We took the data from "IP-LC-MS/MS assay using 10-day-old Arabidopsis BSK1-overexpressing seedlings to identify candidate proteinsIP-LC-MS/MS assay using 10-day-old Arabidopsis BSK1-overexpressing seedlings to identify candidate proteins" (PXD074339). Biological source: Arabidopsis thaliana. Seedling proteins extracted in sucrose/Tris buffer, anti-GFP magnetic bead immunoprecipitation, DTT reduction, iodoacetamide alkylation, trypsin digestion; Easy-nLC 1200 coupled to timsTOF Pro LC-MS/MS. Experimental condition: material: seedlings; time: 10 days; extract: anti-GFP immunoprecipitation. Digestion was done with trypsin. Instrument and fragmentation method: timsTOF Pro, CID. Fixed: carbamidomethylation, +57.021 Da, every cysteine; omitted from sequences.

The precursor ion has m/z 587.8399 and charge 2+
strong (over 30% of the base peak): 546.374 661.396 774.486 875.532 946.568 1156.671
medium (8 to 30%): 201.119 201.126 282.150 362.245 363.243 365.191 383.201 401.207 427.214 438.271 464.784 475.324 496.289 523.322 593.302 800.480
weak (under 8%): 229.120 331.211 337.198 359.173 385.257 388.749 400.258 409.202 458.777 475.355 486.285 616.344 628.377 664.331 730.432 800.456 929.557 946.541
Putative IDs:
1. EVATLDALKSK 99%
PTMs: none
Theoretical neutral mass: 1173.6605 Da
Precursor mass error: +4.0 ppm
Intensity explained: 68%
Bonds covered: 8 of 10
From protein: Large ribosomal subunit protein eL27y (RPL27B, Q8LCL3)
Residues: 93-103
Species: Arabidopsis thaliana
Precursor neutral mass: 1173.665 Da
Residues the ladder does not order: K9-K11
Annotated peaks: 946.568 y9, 661.396 y6, 774.486 y7, 546.374 y5, 875.532 y8, 401.207 b4, 383.201 b4-H2O, 438.271 y8^2, 362.245 y3, 496.289 b5-H2O, 201.126 a2, 464.784 y9-H2O^2, 282.150 b3-H2O, 523.322 y10^2, 475.324 y4, 400.258 internal ALKS, 929.557 y9-NH3, 229.120 b2